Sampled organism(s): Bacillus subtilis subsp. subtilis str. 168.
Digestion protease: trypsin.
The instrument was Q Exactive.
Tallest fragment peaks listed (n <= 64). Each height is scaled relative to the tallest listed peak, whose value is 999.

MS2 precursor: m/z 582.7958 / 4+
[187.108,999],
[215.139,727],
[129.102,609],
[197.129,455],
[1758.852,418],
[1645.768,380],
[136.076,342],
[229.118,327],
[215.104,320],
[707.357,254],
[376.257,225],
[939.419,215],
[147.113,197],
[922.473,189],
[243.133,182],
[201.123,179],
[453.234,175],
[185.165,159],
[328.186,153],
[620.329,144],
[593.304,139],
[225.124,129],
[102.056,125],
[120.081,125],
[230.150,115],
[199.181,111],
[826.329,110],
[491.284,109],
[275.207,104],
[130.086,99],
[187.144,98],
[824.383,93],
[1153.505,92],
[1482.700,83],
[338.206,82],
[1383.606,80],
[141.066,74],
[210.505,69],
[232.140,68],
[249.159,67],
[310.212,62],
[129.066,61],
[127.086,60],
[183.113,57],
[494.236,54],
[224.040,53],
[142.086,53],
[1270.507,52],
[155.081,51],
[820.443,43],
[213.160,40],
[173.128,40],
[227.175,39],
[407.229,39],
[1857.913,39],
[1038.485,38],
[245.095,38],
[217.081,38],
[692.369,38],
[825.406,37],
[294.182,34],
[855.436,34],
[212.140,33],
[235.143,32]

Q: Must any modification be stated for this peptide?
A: No, nothing to report.

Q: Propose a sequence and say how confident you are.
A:
#1 ELIDVLYERFDDLSEDTKK (confidence 0.99)

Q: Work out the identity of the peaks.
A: 147.113: y1, 275.207: y2, 376.257: y3, 491.284: y4, 620.329: y5, 707.357: y6, 820.443: y7, 1482.700: y12, 1645.768: y13, 1758.852: y14, 1857.913: y15, 243.133: b2, 129.102: y1-H2O, 130.086: y1-NH3, 225.124: b2-H2O, 338.206: b3-H2O, 453.234: b4-H2O, 102.056: a1, 215.139: a2, 173.128: internal LS-CO, 183.113: internal LS-H2O, 185.165: internal VL-CO, 187.108: internal DV-CO, 199.181: internal LI-CO, 201.123: internal LS, 212.140: internal TK-H2O, 213.160: internal VL, 215.104: internal DV, 217.081: internal SE, 227.175: internal LI, 229.118: internal ID, 230.150: internal TK, 328.186: internal IDV, 120.081: imm. F, 136.076: imm. Y